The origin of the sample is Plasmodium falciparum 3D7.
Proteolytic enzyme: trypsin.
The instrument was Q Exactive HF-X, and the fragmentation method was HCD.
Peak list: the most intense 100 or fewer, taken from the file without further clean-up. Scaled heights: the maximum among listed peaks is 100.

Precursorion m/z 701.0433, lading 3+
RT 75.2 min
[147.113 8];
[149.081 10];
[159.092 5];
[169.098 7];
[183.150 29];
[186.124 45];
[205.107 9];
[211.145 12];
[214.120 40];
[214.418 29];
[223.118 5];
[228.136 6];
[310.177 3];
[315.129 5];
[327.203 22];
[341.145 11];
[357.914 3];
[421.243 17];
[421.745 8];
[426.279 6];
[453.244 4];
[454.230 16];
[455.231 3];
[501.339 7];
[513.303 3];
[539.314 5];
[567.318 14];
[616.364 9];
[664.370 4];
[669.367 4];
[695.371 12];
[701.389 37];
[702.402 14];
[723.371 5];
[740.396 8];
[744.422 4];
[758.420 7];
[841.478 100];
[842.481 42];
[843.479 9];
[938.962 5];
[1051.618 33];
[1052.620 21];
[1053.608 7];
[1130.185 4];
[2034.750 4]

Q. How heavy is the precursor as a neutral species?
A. 2100.108 Da, from (m/z − 1.00728) × 3.

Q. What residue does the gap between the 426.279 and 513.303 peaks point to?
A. Observed difference: 87.024. Matching residue: serine (S). Residue mass: 87.032.

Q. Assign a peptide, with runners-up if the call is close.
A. NVIVSSSAYEPIPQDLLQK
ID confidence: very strong, 99%

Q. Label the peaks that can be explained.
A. y1 = 147.113, y4 = 501.339, y5 = 616.364, y6 = 744.422, y7 = 841.478, y7^2+ = 421.243, y9 = 1051.618, b2 = 214.120, b3 = 327.203, b4 = 426.279, b5 = 513.303, b3-NH3 = 310.177, b7-H2O = 669.367, b8-H2O = 740.396, a2 = 186.124, p-NH3^3+ = 695.371, int(PI-CO) = 183.150, int(PI) = 211.145, int(PQD) = 341.145, int(IPQD) = 454.230, int(PQDLL) = 567.318, int(PIPQDL) = 664.370, y7^2+ 13C = 421.745, int(IPQD) 13C = 455.231, y7 13C = 842.481, y7 13C2 = 843.479, y9 13C = 1052.620

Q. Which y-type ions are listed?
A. y1, y4, y5, y6, y7 and y9.